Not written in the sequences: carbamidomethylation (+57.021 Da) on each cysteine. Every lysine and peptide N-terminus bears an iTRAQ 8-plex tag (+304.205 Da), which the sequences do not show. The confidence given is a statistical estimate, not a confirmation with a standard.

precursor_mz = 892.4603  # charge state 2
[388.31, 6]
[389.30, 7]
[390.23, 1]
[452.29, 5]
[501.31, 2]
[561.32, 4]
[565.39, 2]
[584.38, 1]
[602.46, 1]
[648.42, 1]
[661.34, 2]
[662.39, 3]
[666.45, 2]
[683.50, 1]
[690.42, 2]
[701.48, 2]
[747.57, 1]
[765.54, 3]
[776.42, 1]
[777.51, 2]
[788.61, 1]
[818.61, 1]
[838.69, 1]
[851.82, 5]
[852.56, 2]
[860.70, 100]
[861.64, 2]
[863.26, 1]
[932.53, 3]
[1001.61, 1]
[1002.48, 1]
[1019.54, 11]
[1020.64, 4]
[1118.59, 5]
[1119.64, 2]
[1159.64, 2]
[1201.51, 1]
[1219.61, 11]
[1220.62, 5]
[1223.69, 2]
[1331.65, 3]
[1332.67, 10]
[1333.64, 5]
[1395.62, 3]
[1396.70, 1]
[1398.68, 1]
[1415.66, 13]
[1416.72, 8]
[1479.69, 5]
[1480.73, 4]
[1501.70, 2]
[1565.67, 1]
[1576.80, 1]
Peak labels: 389.30 = y3; 561.32 = y5; 932.53 = y8; 1019.54 = y9; 1118.59 = y10; 1219.61 = y11; 1332.67 = y12; 452.29 = b1; 565.39 = b2; 666.45 = b3; 765.54 = b4; 852.56 = b5; 1223.69 = b8; 1395.62 = b10; 501.31 = y9-H2O++; 648.42 = b3-H2O; 1479.69 = b11-NH3; 390.23 = y3 iso1; 1020.64 = y9 iso1; 1119.64 = y10 iso1; 1220.62 = y11 iso1; 1333.64 = y12 iso1; 1396.70 = b10 iso1; 1480.73 = b11-NH3 iso1
Proposed peptide: M[Oxidation]ITVSNQEGDTIR
Assignment confidence: firm
Modifications: oxidation on M1; Calculated mass: 1782.9089 Da; Explained intensity: 37%; Cleavages seen: 7 of 12; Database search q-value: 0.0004; Precursor neutral mass: 1782.906 Da

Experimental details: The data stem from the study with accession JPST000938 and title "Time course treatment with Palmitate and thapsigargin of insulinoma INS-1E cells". The material is from Rattus rattus. Experimental condition: material: INS-1E insulinoma cells; strain: INS-1E. For digestion, trypsin was used. Fragmentation: CID; instrument: LTQ Orbitrap Velos. MS2 resolution: low (0.5 m/z tolerance).